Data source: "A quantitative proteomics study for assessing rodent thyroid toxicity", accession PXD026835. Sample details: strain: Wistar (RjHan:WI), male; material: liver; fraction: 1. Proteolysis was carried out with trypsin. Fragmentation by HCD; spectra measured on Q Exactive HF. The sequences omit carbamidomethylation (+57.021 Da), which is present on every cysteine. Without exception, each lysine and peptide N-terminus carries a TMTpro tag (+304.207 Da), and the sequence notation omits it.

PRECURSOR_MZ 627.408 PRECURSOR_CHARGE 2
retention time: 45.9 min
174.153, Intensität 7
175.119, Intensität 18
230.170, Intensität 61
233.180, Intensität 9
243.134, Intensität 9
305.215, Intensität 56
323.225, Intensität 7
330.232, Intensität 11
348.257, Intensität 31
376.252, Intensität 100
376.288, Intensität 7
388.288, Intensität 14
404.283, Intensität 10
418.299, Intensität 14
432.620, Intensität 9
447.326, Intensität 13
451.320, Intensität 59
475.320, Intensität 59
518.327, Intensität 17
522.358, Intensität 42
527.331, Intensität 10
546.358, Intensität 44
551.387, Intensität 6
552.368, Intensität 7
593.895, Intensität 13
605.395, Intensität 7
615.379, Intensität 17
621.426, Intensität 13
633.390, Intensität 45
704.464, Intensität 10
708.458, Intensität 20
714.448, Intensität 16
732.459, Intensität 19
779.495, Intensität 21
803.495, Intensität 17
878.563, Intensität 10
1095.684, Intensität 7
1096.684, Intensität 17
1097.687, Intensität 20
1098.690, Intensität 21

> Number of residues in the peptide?
Residues: 7.

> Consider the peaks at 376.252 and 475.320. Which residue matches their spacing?
Observed difference: 99.068. Matching residue: valine (V). Residue mass: 99.068.

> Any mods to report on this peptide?
Modifications to report: none.

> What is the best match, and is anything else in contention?
AVASVAK
Estimated probability: 0.99

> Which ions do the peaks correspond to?
whole tag 305.215; a1 348.257; b1 376.252; a2 447.326; y1 451.320; b2 475.320; y2 522.358; b3 546.358; a4 605.395; b4-H2O 615.379; y3 621.426; b4 633.390; a5 704.464; y4 708.458; b5-H2O 714.448; b5 732.459; y5 779.495; b6 803.495; y6 878.563